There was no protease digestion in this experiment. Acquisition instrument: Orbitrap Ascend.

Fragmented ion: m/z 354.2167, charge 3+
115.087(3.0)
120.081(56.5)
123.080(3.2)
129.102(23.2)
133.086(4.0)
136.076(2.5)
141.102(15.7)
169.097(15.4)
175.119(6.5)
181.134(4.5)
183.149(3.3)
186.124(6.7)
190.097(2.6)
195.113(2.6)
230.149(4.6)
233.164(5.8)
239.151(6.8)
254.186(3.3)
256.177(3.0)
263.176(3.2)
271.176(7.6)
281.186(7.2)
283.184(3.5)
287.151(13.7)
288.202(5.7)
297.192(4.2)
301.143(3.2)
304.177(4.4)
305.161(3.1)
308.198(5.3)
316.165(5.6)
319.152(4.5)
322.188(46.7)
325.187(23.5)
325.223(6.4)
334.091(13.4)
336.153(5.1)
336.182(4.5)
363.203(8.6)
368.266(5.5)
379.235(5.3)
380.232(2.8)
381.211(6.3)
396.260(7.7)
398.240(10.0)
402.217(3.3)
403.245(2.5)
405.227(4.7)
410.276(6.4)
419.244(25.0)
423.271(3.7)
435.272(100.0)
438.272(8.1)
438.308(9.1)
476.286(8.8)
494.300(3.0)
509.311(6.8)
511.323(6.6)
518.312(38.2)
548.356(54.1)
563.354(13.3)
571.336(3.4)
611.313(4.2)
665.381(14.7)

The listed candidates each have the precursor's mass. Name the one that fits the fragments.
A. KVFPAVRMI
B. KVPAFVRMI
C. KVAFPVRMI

Best fit: B

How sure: 99%
Annotation: y3 419.24, y4 518.31, y5 665.38, b3 325.22, b4 396.26, y3-NH3 402.22, b3-NH3 308.20, b4-NH3 379.24, a4 368.27, int. PAF 316.17, int. FVR 403.25, int. PAFVR 571.34, F immonium 120.08